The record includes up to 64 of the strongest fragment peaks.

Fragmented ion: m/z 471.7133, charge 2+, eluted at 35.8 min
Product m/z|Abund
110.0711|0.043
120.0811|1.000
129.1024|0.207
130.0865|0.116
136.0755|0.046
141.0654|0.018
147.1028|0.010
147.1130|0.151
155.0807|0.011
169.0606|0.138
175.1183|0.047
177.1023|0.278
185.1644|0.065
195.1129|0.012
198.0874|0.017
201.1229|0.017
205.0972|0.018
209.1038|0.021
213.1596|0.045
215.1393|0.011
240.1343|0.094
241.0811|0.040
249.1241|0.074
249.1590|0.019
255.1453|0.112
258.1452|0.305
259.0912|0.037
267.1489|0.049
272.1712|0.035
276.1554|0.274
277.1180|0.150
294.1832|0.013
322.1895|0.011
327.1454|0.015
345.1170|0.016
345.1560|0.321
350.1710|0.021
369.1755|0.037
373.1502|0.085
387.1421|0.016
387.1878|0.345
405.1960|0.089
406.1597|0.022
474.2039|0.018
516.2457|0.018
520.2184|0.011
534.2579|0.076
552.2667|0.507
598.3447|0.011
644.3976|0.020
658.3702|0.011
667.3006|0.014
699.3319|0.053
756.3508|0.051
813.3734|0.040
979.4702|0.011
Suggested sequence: EGGFFEEK (0.99)
PTMs: none | Elemental formula: C43H59N9O15 | Theoretical neutral mass: 941.4131 Da | Error: -1.1 ppm | Protein: PDZ and LIM domain protein 7 (PDLIM7, Q9NR12) | Location: 317-324 | Organism: Homo sapiens | Residues the ladder does not order: none
Explained peaks: 147.1130 y1 +K; 276.1554 y2 +E; 405.1960 y3 +E; 552.2667 y4 +F; 699.3319 y5 +F; 350.1710 y5^2+; 756.3508 y6 +G; 813.3734 y7 +G; 129.1024 y1-H2O; 130.0865 y1-NH3; 258.1452 y2-H2O; 387.1878 y3-H2O; 534.2579 y4-H2O; 169.0606 b2-H2O; 373.1502 b4-H2O; 520.2184 b5-H2O; 177.1023 int GF-CO; 205.0972 int GF; 241.0811 int EE-H2O; 249.1241 int FE-CO; 259.0912 int EE; 277.1180 int FE; 406.1597 int FEE; 120.0811 imm. F

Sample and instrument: Organism(s): Homo sapiens. Fragmented using HCD.